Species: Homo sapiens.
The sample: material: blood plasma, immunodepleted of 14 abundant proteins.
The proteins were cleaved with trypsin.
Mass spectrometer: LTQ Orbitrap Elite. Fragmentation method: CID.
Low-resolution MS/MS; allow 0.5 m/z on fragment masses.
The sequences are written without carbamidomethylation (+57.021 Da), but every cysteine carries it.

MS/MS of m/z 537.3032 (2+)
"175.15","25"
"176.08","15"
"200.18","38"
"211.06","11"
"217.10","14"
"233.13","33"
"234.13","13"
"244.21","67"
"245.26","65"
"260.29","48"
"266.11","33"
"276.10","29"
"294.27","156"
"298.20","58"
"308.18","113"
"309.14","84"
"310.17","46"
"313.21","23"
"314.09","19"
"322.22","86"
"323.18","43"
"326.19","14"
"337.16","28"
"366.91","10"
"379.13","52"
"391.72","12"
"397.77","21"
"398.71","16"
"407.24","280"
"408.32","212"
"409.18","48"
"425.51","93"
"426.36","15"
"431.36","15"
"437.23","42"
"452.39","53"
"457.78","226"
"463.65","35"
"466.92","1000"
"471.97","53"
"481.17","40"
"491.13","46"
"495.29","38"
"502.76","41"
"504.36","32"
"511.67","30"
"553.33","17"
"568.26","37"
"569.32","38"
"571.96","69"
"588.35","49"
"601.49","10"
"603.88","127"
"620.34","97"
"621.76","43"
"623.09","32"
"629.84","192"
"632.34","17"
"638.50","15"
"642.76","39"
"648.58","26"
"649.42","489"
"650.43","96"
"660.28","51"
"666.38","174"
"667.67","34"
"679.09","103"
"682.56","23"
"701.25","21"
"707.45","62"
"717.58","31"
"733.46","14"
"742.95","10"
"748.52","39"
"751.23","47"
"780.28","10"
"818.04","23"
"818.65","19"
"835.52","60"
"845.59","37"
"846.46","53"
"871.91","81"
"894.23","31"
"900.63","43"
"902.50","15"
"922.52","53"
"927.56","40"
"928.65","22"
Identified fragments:
ion	m/z
y2	294.27
a3	298.20
b3-H2O	308.18
b4-H2O	407.24
y3	408.32
y3 M+1	409.18
y8-H2O^2+	457.78
y8^2+	466.92
y4-NH3	504.36
b5	553.33
y5	649.42
y5 M+1	650.43
b6	666.38
y6	748.52
y7	835.52
b8	927.56
b8 M+1	928.65
Peptide matches:
  [+27.9949]-IPSVQINFK	high, 90%
Theoretical neutral mass: 1072.5917 Da
Error: +0.1 ppm
Intensity explained: 51%
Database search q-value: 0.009
Observed mass: 1072.592 Da
Stretches of unproven order: none